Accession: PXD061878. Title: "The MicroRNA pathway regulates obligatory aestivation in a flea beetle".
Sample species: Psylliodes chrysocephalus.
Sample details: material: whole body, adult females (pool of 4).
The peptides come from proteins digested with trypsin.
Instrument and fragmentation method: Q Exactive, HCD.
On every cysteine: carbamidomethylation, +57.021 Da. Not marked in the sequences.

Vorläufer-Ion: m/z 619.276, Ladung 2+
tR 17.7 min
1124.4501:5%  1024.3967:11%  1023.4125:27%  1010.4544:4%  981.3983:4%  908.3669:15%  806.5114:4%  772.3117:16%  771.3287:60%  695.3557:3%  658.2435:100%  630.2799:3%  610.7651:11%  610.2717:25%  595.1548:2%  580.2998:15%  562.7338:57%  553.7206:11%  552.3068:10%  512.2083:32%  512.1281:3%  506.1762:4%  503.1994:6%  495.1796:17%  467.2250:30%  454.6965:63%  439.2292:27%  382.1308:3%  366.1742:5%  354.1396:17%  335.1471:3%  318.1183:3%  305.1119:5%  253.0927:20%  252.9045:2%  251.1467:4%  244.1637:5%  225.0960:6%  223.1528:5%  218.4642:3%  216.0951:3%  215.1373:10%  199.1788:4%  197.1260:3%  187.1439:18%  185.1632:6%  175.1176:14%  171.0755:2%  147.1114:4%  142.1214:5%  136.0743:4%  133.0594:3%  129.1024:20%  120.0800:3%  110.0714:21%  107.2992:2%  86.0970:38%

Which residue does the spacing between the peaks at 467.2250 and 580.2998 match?
A residue mass of 113.0841, that of leucine or isoleucine (L/I), matches the observed gap of 113.0748.

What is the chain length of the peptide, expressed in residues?
Number of residues: 9.

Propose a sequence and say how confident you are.
ITDHIYCCR
Confidence: 0.99
Competing matches: nothing close

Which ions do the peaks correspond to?
mz,ion
175.1176,y1
335.1471,y2
495.1796,y3
658.2435,y4
771.3287,y5
454.6965,y6(2+)
1023.4125,y7
512.2083,y7(2+)
1124.4501,y8
562.7338,y8(2+)
215.1373,b2
467.2250,b4
580.2998,b5
318.1183,y2-NH3
503.1994,y7-H2O(2+)
553.7206,y8-H2O(2+)
197.1260,b2-H2O
187.1439,a2
439.2292,a4
610.2717,p-H2O(2+)
610.7651,p-NH3(2+)
225.0960,internal-DH-CO
253.0927,internal-DH
354.1396,internal-TDH
366.1742,internal-DHI
86.0970,imm. L/I
110.0714,imm. H
136.0743,imm. Y

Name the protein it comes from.
proteasome endopeptidase complex (PSYICH_LOCUS2447, A0A9P0CIE5), residues 62 to 70.